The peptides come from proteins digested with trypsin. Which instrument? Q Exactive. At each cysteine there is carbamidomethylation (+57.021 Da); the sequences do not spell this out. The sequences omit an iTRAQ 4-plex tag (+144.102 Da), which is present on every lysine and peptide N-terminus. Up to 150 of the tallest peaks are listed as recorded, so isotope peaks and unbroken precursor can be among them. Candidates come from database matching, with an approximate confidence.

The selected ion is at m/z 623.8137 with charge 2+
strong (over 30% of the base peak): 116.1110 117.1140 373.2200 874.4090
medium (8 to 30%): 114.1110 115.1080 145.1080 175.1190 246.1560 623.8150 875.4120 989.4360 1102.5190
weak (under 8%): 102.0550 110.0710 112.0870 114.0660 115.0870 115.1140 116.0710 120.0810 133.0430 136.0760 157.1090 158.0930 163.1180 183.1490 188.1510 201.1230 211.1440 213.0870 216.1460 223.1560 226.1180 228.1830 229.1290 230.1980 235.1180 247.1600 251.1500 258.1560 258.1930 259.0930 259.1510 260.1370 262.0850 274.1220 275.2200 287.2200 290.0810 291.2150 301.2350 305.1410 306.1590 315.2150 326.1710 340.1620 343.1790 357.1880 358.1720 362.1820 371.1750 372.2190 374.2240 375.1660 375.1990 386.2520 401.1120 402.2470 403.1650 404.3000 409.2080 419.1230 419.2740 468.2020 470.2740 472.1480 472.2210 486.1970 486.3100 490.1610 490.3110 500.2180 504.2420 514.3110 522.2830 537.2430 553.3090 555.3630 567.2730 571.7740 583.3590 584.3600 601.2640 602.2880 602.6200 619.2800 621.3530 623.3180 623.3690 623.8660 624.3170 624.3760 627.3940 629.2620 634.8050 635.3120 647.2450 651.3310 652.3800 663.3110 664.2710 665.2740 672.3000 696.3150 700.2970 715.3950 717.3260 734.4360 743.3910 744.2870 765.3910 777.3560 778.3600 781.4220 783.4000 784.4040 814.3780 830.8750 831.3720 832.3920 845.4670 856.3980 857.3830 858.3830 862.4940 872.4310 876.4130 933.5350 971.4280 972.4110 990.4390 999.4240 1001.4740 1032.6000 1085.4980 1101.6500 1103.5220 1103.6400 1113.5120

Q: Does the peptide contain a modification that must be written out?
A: No modification to report.

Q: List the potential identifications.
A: LDPLCEEAR
Probability correct: 99%
Not ruled out: nothing close

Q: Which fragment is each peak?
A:
- 175.1190: y(1)+
- 246.1560: y(2)+
- 375.1990: y(3)+
- 504.2420: y(4)+
- 664.2710: y(5)+
- 777.3560: y(6)+
- 874.4090: y(7)+
- 989.4360: y(8)+
- 258.1930: b(1)+
- 373.2200: b(2)+
- 470.2740: b(3)+
- 583.3590: b(4)+
- 743.3910: b(5)+
- 872.4310: b(6)+
- 1001.4740: b(7)+
- 157.1090: y(1)-H2O+
- 158.0930: y(1)-NH3+
- 229.1290: y(2)-NH3+
- 357.1880: y(3)-H2O+
- 358.1720: y(3)-NH3+
- 647.2450: y(5)-NH3+
- 856.3980: y(7)-H2O+
- 857.3830: y(7)-NH3+
- 971.4280: y(8)-H2O+
- 972.4110: y(8)-NH3+
- 230.1980: a(1)+
- 555.3630: a(4)+
- 715.3950: a(5)+
- 623.8150: precursor++
- 183.1490: internal-PL-CO
- 211.1440: internal-PL
- 213.0870: internal-DP
- 259.0930: internal-EE
- 262.0850: internal-CE-CO
- 274.1220: internal-LC
- 290.0810: internal-CE
- 326.1710: internal-DPL
- 371.1750: internal-PLC
- 401.1120: internal-CEE-H2O
- 403.1650: internal-LCE
- 419.1230: internal-CEE
- 490.1610: internal-CEEA
- 500.2180: internal-PLCE
- 629.2620: internal-PLCEE
- 700.2970: internal-PLCEEA
- 102.0550: E immonium
- 112.0870: R-NH3 immonium
- 133.0430: C(cam) immonium
- 145.1080: whole tag
- 114.1110: reporter
- 115.1080: reporter
- 115.1140: reporter
- 116.1110: reporter
- 117.1140: reporter
- 247.1600: y(2)+ iso1
- 374.2240: b(2)+ iso1
- 584.3600: b(4)+ iso1
- 624.3170: precursor++ iso1
- 665.2740: y(5)+ iso1
- 778.3600: y(6)+ iso1
- 858.3830: y(7)-NH3+ iso1
- 875.4120: y(7)+ iso1
- 876.4130: y(7)+ iso2
- 990.4390: y(8)+ iso1

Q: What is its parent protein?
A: UPF0728 protein C10orf53 homolog (Q3KNL4), residues 78 to 86.